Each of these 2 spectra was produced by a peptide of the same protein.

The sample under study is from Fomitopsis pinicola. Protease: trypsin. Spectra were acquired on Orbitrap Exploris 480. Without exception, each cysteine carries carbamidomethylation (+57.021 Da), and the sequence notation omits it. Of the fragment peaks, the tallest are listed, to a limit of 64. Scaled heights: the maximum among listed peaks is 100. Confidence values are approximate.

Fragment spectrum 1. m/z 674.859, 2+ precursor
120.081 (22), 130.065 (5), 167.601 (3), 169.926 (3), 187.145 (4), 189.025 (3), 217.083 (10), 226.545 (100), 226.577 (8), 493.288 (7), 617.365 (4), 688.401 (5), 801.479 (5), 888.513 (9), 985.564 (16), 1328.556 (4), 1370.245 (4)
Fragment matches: 120.08 [imm. F], 217.08 [b2], 493.29 [y9++], 617.37 [y5], 688.40 [y6], 801.48 [y7], 888.51 [y8], 985.56 [y9]
Proposed peptides:
1. TDFPSLALESLR, probability 99%

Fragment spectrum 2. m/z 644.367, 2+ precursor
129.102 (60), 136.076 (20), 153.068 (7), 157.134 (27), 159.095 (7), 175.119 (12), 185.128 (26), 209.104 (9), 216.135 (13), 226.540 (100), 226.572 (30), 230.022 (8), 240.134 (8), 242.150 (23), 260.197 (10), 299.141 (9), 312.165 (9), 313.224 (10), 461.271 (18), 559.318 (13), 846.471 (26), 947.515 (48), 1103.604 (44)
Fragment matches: 157.13 [a2], 175.12 [y1], 185.13 [b2], 242.15 [b3], 559.32 [y5], 846.47 [y8], 947.52 [y9], 1103.60 [y11]
Proposed peptides:
1. AIGVTSTVLAAER, probability 99%

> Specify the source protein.
Nucleoporin NUP188 (FOMPIDRAFT_137417, S8FRD8, Fomitopsis schrenkii).